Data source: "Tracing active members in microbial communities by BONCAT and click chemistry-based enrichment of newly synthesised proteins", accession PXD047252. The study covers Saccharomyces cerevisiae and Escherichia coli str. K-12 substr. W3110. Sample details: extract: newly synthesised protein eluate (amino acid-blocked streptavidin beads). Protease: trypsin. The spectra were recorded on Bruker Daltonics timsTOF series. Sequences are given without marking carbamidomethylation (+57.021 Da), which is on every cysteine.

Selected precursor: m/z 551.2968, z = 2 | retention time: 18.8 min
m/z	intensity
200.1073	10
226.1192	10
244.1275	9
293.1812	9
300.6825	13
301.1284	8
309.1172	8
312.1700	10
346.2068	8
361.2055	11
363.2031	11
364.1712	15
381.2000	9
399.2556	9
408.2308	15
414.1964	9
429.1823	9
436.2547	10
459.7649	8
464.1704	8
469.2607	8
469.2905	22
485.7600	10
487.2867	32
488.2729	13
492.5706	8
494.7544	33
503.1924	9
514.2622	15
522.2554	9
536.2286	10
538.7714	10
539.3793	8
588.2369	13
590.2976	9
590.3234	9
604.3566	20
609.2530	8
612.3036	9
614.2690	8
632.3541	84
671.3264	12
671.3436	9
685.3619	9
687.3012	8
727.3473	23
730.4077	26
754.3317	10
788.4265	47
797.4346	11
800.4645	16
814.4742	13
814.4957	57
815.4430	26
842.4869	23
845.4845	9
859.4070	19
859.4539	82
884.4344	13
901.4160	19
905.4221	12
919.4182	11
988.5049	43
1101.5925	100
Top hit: IEAGDKAAAQK [very strong, 98%]
Precursor error: -3.2 ppm
Bonds covered: 5 of 10
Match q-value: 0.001
Protein: Small ribosomal subunit protein bS20 (rpsT, P0A7U9)
Residues: 39-49
Order not shown by the fragments: G4-A7, A9-K11
Ions assigned:
ion	m/z
y3	346.2068
y8	788.4265
y9	859.4539
y10	988.5049
y10^2	494.7544
b7	685.3619
precursor	1101.5925